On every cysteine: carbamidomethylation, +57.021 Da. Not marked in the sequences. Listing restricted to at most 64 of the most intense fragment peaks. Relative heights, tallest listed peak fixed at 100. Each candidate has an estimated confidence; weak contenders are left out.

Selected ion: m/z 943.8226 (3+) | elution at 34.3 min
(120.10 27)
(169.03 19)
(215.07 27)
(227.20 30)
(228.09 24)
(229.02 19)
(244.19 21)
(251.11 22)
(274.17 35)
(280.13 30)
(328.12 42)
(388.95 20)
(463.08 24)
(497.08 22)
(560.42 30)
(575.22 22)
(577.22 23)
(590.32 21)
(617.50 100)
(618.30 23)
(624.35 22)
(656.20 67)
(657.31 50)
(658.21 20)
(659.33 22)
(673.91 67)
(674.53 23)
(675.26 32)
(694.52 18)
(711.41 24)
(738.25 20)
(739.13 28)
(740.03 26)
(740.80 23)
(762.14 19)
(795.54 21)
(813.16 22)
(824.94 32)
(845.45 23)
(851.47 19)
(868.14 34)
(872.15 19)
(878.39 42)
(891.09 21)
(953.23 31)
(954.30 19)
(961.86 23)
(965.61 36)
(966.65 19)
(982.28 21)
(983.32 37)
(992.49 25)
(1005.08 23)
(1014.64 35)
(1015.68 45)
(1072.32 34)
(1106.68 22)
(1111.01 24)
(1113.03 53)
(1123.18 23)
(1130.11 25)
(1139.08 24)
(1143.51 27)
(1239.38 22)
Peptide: HIVLREDQLEIMLGSLEDYSVDVR (0.99)
PTMs: none
Mass error: +2.9 ppm
Share of listed intensity explained: 22%
Backbone bonds with an ion: 10 of 23
From protein: Integrator complex subunit 4 (IntS4, Q9W3E1)
Precursor neutral mass: 2828.446 Da
Order not fixed by the main ion series: H1-I2, V3-E10, M12-L13, E17-D18, S20-D22, V23-R24
Fragment matches: 274.17 = y2, 575.22 = y5, 738.25 = y6, 982.28 = y8, 1239.38 = y11, 251.11 = b2, 617.50 = b10^2, 673.91 = b11^2, 824.94 = b14^2, 868.14 = b15^2, 845.45 = b7-H2O

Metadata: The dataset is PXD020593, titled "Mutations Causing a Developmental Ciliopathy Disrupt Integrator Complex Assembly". Organisms in this study: Drosophila melanogaster and Homo sapiens. Experimental condition: strain: S2. Digestion was done with trypsin. The measurements were made on Orbitrap Fusion. Expect fragment mass errors of up to 0.5 m/z.